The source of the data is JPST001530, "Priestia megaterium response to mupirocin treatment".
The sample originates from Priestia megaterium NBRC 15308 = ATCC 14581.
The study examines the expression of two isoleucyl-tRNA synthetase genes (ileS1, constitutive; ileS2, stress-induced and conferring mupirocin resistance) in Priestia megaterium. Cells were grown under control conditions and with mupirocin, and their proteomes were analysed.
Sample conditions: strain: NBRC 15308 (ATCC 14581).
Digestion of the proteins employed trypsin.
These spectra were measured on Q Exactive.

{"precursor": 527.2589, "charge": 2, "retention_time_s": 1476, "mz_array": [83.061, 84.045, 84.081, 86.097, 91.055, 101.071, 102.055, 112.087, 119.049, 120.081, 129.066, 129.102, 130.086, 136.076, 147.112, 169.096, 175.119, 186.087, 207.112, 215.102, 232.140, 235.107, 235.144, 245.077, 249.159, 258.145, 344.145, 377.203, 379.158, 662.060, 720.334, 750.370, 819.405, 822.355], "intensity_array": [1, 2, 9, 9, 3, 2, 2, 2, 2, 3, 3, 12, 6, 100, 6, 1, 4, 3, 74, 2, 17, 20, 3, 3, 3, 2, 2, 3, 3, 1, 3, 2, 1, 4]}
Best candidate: AYVDEVTEK (confident)
Modifications: none
Precursor error: +0.6 ppm
Explained intensity: 79%
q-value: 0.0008
Protein: Peptidase M20 domain-containing protein 2 (BG04_2626, A0A0B6AKJ9)
Residues: 243-251
Organism: Priestia megaterium
Observed mass: 1052.503 Da
Stretches of unproven order: A1-Y2, D4-V6, T7-E8
Annotated peaks:
| m/z | ion |
|---|---|
| 136.076 | Y immonium |
| 207.112 | a2 |
| 235.107 | b2 |
| 129.102 | y1-18 |
| 84.081 | K-17 immonium |
| 147.112 | y1 |
| 130.086 | y1-17 |
| 377.203 | y3 |
| 720.334 | y6 |
| 245.077 | int(DE) |
| 258.145 | y2-18 |
| 215.102 | int(VD) |
| 102.055 | E immonium |
| 84.045 | E-18 immonium |
| 344.145 | int(VDE) |
| 819.405 | y7 |